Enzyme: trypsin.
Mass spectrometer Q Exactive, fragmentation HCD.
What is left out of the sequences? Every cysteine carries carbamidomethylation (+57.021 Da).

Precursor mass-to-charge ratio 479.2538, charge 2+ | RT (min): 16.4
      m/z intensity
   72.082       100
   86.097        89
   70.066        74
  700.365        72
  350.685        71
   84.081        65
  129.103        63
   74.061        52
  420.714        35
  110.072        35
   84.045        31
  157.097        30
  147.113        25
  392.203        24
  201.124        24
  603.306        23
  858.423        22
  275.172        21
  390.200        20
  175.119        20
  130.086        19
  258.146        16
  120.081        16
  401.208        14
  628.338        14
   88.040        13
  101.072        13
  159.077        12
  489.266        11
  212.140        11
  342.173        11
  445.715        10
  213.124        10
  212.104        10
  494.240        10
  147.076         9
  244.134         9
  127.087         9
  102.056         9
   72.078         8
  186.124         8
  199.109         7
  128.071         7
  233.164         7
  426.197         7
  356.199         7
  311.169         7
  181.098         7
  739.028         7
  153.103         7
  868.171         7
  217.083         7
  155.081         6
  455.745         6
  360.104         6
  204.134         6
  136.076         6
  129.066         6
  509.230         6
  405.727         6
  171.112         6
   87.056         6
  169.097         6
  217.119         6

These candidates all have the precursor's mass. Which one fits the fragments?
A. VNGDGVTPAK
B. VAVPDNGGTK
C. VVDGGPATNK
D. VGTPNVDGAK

Best fit: D
Matches among the b and y ions: 2 for A, 3 for B, 2 for C and 11 for D.

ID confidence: 99%
Marked peaks:
- 70.066: P immonium
- 72.082: V immonium
- 74.061: T immonium
- 84.081: K-17 immonium
- 87.056: N immonium
- 88.040: D immonium
- 101.072: internal GA-28
- 129.066: internal GA
- 129.103: a(2)
- 130.086: y(1)-17
- 147.113: y(1)
- 157.097: b(2)
- 159.077: internal GT
- 171.112: internal TP-28
- 181.098: internal TP-18
- 199.109: internal TP
- 201.124: y(2)-17
- 212.104: internal PN
- 258.146: b(3)
- 275.172: y(3)
- 342.173: y(7)-17(2+)
- 350.685: y(7)(2+)
- 390.200: y(4)
- 392.203: y(8)-18(2+)
- 401.208: y(8)(2+)
- 420.714: y(9)-18(2+)
- 426.197: internal PNVD
- 489.266: y(5)
- 603.306: y(6)
- 700.365: y(7)
- 858.423: y(9)